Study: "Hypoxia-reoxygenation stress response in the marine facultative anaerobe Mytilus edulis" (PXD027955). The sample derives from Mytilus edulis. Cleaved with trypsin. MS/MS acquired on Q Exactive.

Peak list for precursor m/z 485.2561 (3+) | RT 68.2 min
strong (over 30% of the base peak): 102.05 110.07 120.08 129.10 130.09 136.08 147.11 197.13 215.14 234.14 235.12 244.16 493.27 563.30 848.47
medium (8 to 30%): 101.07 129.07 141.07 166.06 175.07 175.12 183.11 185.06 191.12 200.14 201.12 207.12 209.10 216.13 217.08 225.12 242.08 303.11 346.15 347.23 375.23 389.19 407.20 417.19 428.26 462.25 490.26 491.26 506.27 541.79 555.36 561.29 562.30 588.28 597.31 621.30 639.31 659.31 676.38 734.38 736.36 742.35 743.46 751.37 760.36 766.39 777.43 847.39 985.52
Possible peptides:
1. ELEPHATLTDLSK (99%)
PTMs: none; Theoretical neutral mass: 1452.7460 Da; Precursor mass error: +0.3 ppm; Cleavages seen: 10 of 12; Species: Mytilus edulis; Neutral mass: 1452.746 Da
Ions assigned:
a1 102.05
imm. H 110.07
y1-H2O 129.10
y1-NH3 130.09
y1 147.11
a2 215.14
y2-H2O 216.13
b2-H2O 225.12
y2 234.14
y3 347.23
internal-PHAT 407.20
y4 462.25
y9++ 493.27
y10++ 541.79
y5 563.30
b5-H2O 588.28
y11-H2O++ 597.31
b6-H2O 659.31
y6 676.38
b7-H2O 760.36
y7 777.43
y8 848.47
y9 985.52